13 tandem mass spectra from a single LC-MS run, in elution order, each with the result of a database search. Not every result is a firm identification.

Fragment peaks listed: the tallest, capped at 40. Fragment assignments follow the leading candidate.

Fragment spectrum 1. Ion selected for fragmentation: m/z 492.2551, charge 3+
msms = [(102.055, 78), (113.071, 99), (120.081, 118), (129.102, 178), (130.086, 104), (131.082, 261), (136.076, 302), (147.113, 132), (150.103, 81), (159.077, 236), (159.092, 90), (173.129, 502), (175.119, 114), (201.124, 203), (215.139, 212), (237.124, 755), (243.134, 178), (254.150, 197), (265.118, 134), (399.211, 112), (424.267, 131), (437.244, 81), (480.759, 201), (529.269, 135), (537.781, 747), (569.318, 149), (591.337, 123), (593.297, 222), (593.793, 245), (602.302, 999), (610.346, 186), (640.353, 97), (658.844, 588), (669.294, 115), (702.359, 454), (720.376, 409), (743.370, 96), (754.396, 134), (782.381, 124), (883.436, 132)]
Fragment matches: no assignments
Sequence: no peptide assigned

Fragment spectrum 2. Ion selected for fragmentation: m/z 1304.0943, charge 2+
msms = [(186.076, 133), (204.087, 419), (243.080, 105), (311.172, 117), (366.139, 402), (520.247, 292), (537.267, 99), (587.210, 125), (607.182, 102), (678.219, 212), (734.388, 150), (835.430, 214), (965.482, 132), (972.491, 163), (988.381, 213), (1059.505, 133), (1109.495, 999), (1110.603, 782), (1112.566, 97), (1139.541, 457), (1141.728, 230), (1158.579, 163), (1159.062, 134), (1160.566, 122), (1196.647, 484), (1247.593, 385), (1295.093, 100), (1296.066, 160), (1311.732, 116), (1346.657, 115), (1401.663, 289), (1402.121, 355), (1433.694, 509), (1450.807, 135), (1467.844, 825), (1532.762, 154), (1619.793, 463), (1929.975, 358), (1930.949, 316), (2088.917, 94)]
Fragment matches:
  520.25 y6
  734.39 y8 +TI
  835.43 y9 +T
  972.49 y10 +H
  1059.51 y11 +S
  1160.57 y12 +T
  1247.59 y13 +S
  1346.66 y14 +V
  1433.69 y15 +S
  1532.76 y16 +V
  1619.79 y17 +S
  1929.98 y20 +PNV
  965.48 y20++
  607.18 b5
  678.22 b6 +A
  988.38 b9 +PNV
  243.08 b2-H2O
  1295.09 precursor-H2O++
  311.17 internal PNV
Sequence: [Acetyl]-MSGEC[Carbamidomethyl]APNVSVSVSTSHTTISGGGSR, probability 0.70; another sequence or form, probability 0.30

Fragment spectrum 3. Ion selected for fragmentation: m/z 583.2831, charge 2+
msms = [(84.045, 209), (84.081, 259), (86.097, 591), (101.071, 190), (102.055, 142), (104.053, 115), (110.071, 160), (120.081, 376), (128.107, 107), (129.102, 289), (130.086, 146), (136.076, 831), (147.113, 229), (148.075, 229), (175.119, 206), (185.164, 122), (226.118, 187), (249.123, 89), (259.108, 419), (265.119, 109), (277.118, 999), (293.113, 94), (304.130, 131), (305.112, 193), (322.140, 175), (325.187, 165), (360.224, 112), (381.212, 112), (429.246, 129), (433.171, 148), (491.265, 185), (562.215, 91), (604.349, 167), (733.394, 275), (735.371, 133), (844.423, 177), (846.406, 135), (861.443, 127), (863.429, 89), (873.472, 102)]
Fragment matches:
  147.11 y1 +K
  360.22 y3 +NV
  491.27 y4 +M
  604.35 y5 +L
  733.39 y6 +E
  861.44 y7 +Q
  305.11 b2 +[Delta:H(2)C(2)]-DY
  433.17 b3 +Q
  562.22 b4 +E
  129.10 y1-H2O
  130.09 y1-NH3
  844.42 y7-NH3
  277.12 a2
  84.05 Imm-E-H2O
  84.08 Imm-K-NH3
  86.10 Imm-L/I
  101.07 Imm-Q
  102.06 Imm-E
  104.05 Imm-M
  136.08 Imm-Y
Sequence: [Delta:H(2)C(2)]-DYQELMNVK, probability 0.85; another sequence or form, probability 0.15

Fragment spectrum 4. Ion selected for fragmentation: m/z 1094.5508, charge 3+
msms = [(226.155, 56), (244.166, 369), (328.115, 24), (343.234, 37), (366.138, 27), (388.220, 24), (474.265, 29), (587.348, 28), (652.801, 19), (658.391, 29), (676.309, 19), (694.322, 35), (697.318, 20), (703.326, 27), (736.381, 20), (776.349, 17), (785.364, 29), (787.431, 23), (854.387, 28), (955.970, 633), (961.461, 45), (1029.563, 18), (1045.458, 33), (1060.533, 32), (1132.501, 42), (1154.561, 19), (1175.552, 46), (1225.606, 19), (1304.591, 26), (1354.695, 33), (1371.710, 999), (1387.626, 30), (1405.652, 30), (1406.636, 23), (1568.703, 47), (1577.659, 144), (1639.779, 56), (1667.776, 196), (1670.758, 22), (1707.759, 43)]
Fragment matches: no assignments
Sequence: not identified

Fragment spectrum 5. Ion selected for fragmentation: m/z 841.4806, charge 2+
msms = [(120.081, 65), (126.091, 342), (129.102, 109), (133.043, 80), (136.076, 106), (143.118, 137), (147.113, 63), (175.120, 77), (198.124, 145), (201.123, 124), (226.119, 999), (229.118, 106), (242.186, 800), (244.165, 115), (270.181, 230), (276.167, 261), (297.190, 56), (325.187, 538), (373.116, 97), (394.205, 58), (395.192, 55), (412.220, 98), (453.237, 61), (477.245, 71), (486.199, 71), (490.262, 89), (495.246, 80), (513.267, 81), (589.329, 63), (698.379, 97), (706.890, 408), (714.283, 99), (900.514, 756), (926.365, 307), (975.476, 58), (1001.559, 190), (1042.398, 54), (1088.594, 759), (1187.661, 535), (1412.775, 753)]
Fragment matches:
  175.12 y1 +R
  490.26 y4 +EVS
  589.33 y5 +V
  900.51 y8 +PTL
  1001.56 y9 +T
  1088.59 y10 +S
  1187.66 y11 +V
  1412.78 y13 +PQ
  706.89 y13++
  270.18 b2 +K[Acetyl]V
  698.38 y13-NH3++
  143.12 a1
  242.19 a2
  198.12 internal PQ-CO
  201.12 internal VE-CO
  226.12 internal PQ
  229.12 internal VE
  325.19 internal VPQ
  412.22 internal PQVS
  513.27 internal PQVST
  126.09 Imm-K(ac)-NH3
Sequence: K[Acetyl]VPQVSTPTLVEVSR, probability 0.70; [Acetyl]-KVPQVSTPTLVEVSR, probability 0.10; another sequence or form, probability 0.20

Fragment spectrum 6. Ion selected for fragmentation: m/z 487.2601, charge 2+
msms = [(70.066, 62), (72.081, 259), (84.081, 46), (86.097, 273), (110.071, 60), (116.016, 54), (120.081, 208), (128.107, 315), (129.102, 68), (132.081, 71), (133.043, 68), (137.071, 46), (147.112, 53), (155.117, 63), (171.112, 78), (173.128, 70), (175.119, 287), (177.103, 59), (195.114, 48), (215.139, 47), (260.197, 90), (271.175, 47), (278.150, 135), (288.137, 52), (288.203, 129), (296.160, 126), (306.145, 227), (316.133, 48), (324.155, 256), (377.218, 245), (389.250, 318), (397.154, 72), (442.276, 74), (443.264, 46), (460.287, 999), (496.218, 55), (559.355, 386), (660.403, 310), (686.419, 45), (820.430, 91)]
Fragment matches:
  175.12 y1 +R
  288.20 y2 +L
  389.25 y3 +T
  460.29 y4 +A
  559.36 y5 +V
  660.40 y6 +T
  271.18 y2-NH3
  442.28 y4-H2O
  443.26 y4-NH3
  397.15 b4-H2O
  496.22 b5-H2O
  171.11 internal VA
  215.14 internal TL
  70.07 Imm-P
  72.08 Imm-V
  86.10 Imm-L/I
Sequence: [Formyl]-MPGTVATLR, probability 0.90

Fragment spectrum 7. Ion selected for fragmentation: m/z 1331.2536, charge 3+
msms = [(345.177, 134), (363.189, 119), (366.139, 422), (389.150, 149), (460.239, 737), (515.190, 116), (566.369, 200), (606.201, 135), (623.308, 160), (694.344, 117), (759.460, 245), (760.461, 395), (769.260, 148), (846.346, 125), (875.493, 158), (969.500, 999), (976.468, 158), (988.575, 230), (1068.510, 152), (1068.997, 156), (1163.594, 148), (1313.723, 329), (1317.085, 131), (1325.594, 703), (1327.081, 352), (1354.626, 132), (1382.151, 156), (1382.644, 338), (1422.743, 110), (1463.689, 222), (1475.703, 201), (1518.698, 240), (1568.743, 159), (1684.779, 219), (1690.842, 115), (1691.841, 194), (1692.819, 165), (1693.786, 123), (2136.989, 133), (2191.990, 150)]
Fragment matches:
  363.19 y3 +ESK
  460.24 y4 +P
  623.31 y5 +Y
  694.34 y6 +A
  2136.99 y18
  1069.00 y18++
  1382.64 y24++
  1475.70 y26++ +SV
  1568.74 y28++ +VS
  1693.79 y30++ +YS
  389.15 b3 +DLC[Carbamidomethyl]
  606.20 b5 +GC[Carbamidomethyl]
  769.26 b6 +Y
  345.18 y3-H2O
  1317.09 y23-H2O++
  1684.78 y30-H2O++
  1325.59 precursor-NH3+++
Sequence: DLC[Carbamidomethyl]GC[Carbamidomethyl]YSVSSVLPGC[Carbamidomethyl]AEPWNHGK[Acetyl]TFTC[Carbamidomethyl]TAAYPESK, probability 0.35; another sequence or form, probability 0.65

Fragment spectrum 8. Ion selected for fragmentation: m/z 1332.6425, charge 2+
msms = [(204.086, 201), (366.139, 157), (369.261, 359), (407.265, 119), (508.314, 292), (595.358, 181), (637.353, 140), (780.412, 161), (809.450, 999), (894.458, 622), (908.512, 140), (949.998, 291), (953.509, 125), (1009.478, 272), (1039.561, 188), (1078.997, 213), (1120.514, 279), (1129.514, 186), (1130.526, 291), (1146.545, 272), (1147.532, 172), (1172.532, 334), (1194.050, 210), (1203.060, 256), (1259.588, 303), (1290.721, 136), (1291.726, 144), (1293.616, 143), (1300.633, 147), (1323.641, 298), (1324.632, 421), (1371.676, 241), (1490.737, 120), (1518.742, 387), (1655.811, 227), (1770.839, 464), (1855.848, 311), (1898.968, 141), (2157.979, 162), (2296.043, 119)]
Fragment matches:
  407.27 y3 +FLK
  508.31 y4 +T
  637.35 y5 +E
  780.41 y6 +E[Methyl]
  894.46 y7 +N
  1009.48 y8 +D
  1146.55 y9 +H
  1293.62 y10 +F
  1855.85 y15
  2296.04 y19
  369.26 b3 +LVR
  595.36 b5 +PE
  809.45 b7 +VD
  908.51 b8 +V
  1039.56 b9 +M
  1300.63 b11 +C[Carbamidomethyl]T
  1371.68 b12 +A
  1518.74 b13 +F
  1655.81 b14 +H
  1770.84 b15 +D
  1079.00 b18++ +NE[Methyl]E
  1129.51 b19++ +T
  1203.06 b20++ +F
  1259.59 b21++ +L
  1120.51 b19-H2O++
  1194.05 b20-H2O++
  1323.64 precursor-H2O++
Sequence: LVRPEVDVMC[Carbamidomethyl]TAFHDNE[Methyl]ETFLK, probability 0.80; LVRPEVDVMC[Carbamidomethyl]TAFHDNEE[Methyl]TFLK, probability 0.05

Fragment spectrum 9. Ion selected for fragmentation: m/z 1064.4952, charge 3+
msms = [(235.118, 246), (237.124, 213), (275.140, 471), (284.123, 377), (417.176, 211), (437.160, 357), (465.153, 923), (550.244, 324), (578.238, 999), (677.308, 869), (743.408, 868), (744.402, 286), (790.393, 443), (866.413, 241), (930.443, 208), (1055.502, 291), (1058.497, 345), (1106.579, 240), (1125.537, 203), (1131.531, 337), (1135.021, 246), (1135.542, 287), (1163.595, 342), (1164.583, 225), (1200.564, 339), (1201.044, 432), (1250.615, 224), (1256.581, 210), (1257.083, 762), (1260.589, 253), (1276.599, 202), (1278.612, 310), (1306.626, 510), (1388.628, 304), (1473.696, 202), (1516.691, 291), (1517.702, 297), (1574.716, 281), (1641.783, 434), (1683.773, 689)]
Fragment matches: no assignments
Sequence: unknown

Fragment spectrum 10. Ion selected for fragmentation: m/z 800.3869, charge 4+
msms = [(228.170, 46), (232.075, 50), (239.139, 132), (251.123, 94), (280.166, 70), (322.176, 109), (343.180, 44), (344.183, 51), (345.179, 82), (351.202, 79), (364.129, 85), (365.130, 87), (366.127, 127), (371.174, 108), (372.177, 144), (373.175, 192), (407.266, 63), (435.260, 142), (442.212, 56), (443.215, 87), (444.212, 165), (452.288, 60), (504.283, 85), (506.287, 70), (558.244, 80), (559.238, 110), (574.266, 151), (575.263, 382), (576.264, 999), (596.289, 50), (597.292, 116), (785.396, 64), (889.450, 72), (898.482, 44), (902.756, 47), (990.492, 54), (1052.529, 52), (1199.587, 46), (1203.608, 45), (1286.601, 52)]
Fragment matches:
  889.45 y8
  1052.53 y9 +Y
  1199.59 y10 +F
  1286.60 y11 +S
  902.76 y23+++
Sequence: TLMFGSYLDDEK[Trimethyl]NWGLSFYADKPETTK, probability 0.30; another sequence or form, probability 0.70

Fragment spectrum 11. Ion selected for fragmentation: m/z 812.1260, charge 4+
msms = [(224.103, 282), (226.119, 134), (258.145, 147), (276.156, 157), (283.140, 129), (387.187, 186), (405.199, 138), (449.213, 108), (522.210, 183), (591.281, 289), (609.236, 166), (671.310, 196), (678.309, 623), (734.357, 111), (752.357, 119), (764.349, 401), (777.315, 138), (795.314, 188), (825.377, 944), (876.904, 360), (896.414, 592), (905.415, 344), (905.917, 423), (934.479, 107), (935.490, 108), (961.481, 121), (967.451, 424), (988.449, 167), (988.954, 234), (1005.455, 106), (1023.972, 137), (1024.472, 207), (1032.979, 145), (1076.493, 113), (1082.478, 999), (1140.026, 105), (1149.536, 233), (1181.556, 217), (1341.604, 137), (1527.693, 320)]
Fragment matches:
  276.16 y2 +EK
  405.20 y3 +E
  591.28 y4 +W
  678.31 y5 +S
  825.38 y6 +F
  896.41 y7 +A
  967.45 y8 +A
  1082.48 y9 +D
  1181.56 y10 +V
  522.21 b4
  609.24 b5 +S
  795.31 b6 +W
  1005.46 b8 +PI
  1076.49 b9 +A
  1341.60 b11 +HQ
  671.31 b11++
  1527.69 b12 +W
  764.35 b12++
  876.90 b14++ +PQ
  905.42 b15++ +G
  1032.98 b18++ +PSA
  1140.03 b20++ +VD
  258.15 y2-H2O
  387.19 y3-H2O
  777.32 b6-H2O
  988.45 b17-H2O++
  988.95 b17-NH3++
  1023.97 b18-H2O++
  1024.47 b18-NH3++
  226.12 internal PQ
  283.14 internal PQG
  905.92 b15++ M+1
Sequence: [Delta:H(2)C(2)]-DGWHSWPIAHQWPQGPSAVDAAFSWEEK, probability 0.65; another sequence or form, probability 0.35

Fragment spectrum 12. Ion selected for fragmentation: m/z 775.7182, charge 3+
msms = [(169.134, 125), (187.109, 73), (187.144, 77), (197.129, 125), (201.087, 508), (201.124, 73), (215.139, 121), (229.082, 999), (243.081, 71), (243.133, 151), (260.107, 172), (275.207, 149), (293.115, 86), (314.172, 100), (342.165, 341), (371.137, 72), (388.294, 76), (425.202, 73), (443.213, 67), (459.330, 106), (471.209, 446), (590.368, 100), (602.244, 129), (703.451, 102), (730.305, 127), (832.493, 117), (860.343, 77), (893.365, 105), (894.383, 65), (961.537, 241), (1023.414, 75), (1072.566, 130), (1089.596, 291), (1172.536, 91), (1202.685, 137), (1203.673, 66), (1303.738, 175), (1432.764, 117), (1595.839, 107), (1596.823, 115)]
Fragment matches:
  275.21 y2 +KK
  388.29 y3 +L
  459.33 y4 +A
  590.37 y5 +M
  703.45 y6 +L
  832.49 y7 +E
  961.54 y8 +E
  1089.60 y9 +Q
  1202.69 y10 +L
  1303.74 y11 +T
  1432.76 y12 +E
  1595.84 y13 +Y
  229.08 b2 +[Delta:H(2)C(2)]-SD
  342.17 b3 +L
  471.21 b4 +E
  602.24 b5 +M
  730.31 b6 +Q
  893.37 b7 +Y
  1072.57 y9-NH3
  201.09 a2
  314.17 a3
  443.21 a4
  187.14 internal TL-CO
  197.13 internal TL-H2O
  215.14 internal TL
  243.13 internal LE
  260.11 internal MQ
  293.12 internal YE
Sequence: [Delta:H(2)C(2)]-SDLEMQYETLQEELMALKK, probability 0.90

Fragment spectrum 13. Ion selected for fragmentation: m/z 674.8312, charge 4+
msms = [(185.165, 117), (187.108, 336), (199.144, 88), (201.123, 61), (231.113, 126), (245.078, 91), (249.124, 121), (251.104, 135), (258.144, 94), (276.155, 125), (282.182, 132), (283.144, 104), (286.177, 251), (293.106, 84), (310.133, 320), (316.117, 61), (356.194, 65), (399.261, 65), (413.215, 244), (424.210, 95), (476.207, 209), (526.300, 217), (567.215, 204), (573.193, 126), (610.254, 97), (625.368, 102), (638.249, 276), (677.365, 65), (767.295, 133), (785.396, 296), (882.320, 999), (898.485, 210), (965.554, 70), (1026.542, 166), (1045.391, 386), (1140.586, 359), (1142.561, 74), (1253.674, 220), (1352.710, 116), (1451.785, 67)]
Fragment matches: no assignments
Sequence: no confident match

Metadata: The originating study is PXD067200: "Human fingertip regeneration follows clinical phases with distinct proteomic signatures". The specimen is from Homo sapiens. Conditions of this sample: material: wound fluid; clinical group: fingertip amputation wound; treatment: silicone finger cap. Digestion of the proteins employed trypsin. The spectra were recorded on Q Exactive HF.